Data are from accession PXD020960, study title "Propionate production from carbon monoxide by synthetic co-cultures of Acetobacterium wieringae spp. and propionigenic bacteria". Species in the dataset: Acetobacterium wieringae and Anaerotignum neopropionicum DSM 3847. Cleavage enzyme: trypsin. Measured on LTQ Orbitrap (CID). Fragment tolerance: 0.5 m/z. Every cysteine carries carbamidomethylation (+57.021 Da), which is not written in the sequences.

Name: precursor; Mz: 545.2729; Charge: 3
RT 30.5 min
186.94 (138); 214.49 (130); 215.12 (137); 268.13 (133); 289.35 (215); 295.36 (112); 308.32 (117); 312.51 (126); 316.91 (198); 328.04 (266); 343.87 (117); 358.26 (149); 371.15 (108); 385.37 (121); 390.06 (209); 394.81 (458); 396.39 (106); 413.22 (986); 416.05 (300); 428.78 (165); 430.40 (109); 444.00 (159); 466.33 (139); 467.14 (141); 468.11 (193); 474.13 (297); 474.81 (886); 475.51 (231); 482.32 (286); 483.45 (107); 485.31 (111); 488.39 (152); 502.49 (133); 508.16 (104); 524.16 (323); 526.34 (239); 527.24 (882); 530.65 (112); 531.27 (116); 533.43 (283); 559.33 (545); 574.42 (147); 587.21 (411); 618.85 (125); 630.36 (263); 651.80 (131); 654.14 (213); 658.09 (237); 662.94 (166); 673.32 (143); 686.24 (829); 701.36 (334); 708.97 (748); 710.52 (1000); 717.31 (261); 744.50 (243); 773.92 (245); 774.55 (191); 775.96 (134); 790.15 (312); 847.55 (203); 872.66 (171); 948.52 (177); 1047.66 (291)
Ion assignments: y6 = 559.33 | y7 = 630.36 | y8 = 790.15 | y10 = 948.52 | y10^2 = 474.81 | y11^2 = 524.16 | y13^2 = 654.14 | y14^2 = 710.52 | b2 = 215.12 | b3 = 328.04 | b5 = 587.21 | b6 = 686.24 | b13^2 = 673.32 | b14^2 = 708.97 | b15^2 = 744.50 | y5 or b4 = 488.39
Top candidate: DVICVVTGCAAQAAAK
Match probability: 99%
Chemical formula: C67H116N20O23S2
Monoisotopic mass: 1632.7964 Da
Precursor mass error: +0.3 ppm
Share of listed intensity explained: 40%
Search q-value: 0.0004
Measured neutral mass: 1632.797 Da
Order taken from the database: D1-V2, C4-V5, T7-G8, A11-A13